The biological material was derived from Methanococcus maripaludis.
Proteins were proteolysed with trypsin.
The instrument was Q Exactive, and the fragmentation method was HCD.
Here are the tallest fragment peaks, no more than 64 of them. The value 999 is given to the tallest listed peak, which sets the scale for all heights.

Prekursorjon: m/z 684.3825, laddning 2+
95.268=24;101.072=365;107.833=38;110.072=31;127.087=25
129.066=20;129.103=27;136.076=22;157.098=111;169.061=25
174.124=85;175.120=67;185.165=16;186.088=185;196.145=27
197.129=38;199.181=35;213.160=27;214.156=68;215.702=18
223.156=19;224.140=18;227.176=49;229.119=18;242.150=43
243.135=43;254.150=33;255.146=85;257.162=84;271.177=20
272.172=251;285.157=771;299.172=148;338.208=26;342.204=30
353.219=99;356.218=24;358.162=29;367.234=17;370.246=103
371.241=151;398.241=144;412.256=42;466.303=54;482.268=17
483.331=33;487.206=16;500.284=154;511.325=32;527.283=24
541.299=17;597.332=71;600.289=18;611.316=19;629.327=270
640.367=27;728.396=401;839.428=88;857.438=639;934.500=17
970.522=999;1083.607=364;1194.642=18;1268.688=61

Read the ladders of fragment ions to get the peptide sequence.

The uncharged mass of the precursor at m/z 684.3825 (2+) is 1366.750 Da.

The y series goes from the C-terminus, and its starting value is water plus a proton (19.018):
y1 175.120: +156.102 = R
y2 272.172: +97.052 = P
y3 371.241: +99.069 = V
y4 500.284: +129.043 = E
y5 629.327: +129.043 = E
y6 728.396: +99.069 = V
y7 857.438: +129.042 = E
y8 970.522: +113.084 = L/I
y9 1083.607: +113.085 = L/I
y11 1268.688: +185.081 = possibly A + N, or G + Q (order not shown)
Delta mass, final y ion to intact peptide (MH+): 99.07 = V

b series (read from the N-terminus; start 1.007, a proton):
b ion 157.098: +156.091 = possibly R, or G + V (order not shown)
b ion 285.157: +128.059 = Q
b ion 398.241: +113.084 = L/I
b ion 511.325: +113.084 = L/I
b ion 640.367: +129.042 = E

Given the precursor mass, the b ion at 157.098 and the y ion at 1268.688 break bonds that are 57.02 apart: G

With a calculated mass of 1366.746 Da, VGQILEVEEVPR is the matched peptide. The masses do not tell L from I, so that choice is not read from the ladders.

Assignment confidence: 99%
What each peak is: 175.120 [y1], 272.172 [y2], 371.241 [y3], 500.284 [y4], 629.327 [y5], 728.396 [y6], 857.438 [y7], 970.522 [y8], 1083.607 [y9], 1268.688 [y11], 157.098 [b2], 285.157 [b3], 398.241 [b4], 511.325 [b5], 640.367 [b6], 255.146 [y2-NH3], 611.316 [y5-H2O], 839.428 [y7-H2O], 1194.642 [y10-NH3], 597.332 [y10-H2O++], 129.103 [a2], 257.162 [a3], 370.246 [a4], 483.331 [a5], 186.088 [internal GQ], 197.129 [internal VP], 199.181 [internal IL-CO], 214.156 [internal QI-CO], 227.176 [internal IL], 229.119 [internal EV], 242.150 [internal QI], 243.135 [internal LE], 299.172 [internal GQI], 338.208 [internal ILE-H2O], 342.204 [internal LEV], 356.218 [internal ILE], 358.162 [internal EVE], 412.256 [internal GQIL], 487.206 [internal EVEE], 101.072 [Imm-Q]